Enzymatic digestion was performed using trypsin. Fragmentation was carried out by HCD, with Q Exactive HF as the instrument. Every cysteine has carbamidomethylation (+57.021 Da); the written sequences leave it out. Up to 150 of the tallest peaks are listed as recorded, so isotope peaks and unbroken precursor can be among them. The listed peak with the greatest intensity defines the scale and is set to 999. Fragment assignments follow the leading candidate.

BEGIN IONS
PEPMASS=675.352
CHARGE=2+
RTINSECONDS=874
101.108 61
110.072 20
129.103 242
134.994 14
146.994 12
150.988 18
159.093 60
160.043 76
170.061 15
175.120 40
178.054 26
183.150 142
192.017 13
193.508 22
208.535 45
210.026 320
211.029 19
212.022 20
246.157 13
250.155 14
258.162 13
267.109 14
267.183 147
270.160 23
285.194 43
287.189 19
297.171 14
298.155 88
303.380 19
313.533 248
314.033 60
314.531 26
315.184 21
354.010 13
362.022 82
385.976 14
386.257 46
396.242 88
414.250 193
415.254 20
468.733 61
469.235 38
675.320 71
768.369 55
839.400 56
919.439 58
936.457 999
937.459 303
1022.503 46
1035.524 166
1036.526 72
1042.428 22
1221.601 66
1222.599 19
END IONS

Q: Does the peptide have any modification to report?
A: No modification to report.

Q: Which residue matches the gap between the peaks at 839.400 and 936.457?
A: Gap of 97.057 observed, consistent with residue mass 97.053 for proline (P).

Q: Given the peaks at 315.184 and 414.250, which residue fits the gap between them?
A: A difference of 99.066 is observed; it matches valine (V), residue mass 99.068.

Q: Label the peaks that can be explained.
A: 175.120 -> y1 +R; 768.369 -> y8; 839.400 -> y9 +A; 936.457 -> y10 +P; 468.733 -> y10^2; 1035.524 -> y11 +V; 1221.601 -> y12 +W; 315.184 -> b2 +KW; 414.250 -> b3 +V; 919.439 -> y10-NH3; 297.171 -> b2-H2O; 298.155 -> b2-NH3; 396.242 -> b3-H2O; 101.108 -> a1; 287.189 -> a2; 386.257 -> a3; 159.093 -> W immonium; 415.254 -> b3 iso1; 469.235 -> y10^2 iso1; 937.459 -> y10 iso1; 1036.526 -> y11 iso1; 1222.599 -> y12 iso1

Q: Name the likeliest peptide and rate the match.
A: KWVPAGGSTGFSR - 0.99

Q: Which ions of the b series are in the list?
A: b2 and b3.